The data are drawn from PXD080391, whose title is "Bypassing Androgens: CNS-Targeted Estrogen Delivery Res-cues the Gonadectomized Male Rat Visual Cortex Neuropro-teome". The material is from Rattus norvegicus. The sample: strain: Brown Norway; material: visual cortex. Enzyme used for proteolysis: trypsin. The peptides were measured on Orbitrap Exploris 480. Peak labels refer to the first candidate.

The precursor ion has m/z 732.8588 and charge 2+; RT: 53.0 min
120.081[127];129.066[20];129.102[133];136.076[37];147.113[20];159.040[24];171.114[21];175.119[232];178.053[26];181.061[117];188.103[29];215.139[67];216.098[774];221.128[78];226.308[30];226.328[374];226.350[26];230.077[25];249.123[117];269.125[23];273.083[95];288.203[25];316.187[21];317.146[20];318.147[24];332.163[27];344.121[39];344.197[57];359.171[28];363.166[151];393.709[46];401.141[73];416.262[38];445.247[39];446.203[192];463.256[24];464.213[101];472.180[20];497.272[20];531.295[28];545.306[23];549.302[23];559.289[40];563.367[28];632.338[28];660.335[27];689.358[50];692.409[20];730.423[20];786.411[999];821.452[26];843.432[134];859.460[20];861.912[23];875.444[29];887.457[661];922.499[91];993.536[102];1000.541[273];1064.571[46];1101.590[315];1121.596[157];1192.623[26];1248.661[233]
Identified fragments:
| m/z | ion |
|---|---|
| 175.119 | y1 +R |
| 416.262 | y3 +LQ |
| 545.306 | y4 +E |
| 446.203 | b4 |
| 120.081 | imm F |
First choice: QAVM[+15.9949]TFPEELQR (prob. 0.90)
Modifications: oxidation on M4; Calculated mass: 1463.7079 Da; Bond coverage: 4 of 11; Source protein: MYCBP-associated protein (Mycbpap, Q69CM7); Residues: 711-722
Looks chimeric with: SQFTITPGSEQIR (2+, m/z 732.38): b2 216.098, y2 288.203, b3 363.166, b4 464.213, y5 632.338, y6 689.358, y7 786.411, y8 887.457, y9 1000.541, y10 1101.590, y11 1248.661